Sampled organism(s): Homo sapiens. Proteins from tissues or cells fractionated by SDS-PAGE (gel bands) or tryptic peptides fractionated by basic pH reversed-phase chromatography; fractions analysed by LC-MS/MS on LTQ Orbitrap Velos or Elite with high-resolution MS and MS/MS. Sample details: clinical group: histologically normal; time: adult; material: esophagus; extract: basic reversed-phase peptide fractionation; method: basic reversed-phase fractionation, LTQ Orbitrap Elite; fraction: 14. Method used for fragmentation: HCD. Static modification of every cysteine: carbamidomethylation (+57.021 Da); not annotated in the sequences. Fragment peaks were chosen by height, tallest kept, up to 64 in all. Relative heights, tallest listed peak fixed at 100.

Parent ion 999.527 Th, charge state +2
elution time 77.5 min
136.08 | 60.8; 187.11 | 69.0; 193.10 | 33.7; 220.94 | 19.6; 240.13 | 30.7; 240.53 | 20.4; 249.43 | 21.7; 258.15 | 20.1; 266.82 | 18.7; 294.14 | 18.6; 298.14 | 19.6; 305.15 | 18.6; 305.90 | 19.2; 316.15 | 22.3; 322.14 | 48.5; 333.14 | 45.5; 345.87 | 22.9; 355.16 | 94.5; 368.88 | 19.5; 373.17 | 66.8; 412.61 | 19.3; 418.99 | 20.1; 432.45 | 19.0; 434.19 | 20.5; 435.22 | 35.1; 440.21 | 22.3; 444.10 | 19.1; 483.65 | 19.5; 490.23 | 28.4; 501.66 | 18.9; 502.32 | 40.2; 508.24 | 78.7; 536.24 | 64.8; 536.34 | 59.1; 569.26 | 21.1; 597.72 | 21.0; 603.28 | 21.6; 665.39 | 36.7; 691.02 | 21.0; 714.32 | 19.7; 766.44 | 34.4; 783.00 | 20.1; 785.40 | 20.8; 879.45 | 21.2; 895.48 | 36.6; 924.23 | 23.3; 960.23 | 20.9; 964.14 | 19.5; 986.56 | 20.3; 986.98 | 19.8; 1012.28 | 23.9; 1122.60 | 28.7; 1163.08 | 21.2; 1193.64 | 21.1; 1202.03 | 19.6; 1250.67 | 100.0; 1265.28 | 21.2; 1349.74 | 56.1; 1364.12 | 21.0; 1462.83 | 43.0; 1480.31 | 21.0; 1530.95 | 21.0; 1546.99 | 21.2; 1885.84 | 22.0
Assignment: DVTGYIVGANIETYLLEK
Est. probability: 99%
Other possibilities: nothing close
Modified residues: none; Share of listed intensity explained: 49%
Peak annotations: 136.08 Y immonium, 187.11 a2, 258.15 y2-H2O, 298.14 b3-H2O, 316.15 b3, 322.14 int(TGY), 355.16 b4-H2O, 373.17 b4, 435.22 int(TGYI), 502.32 y4, 508.24 a5, 536.24 b5, 665.39 y5, 766.44 y6, 895.48 y7, 1122.60 y9, 1193.64 y10, 1250.67 y11, 1349.74 y12, 1462.83 y13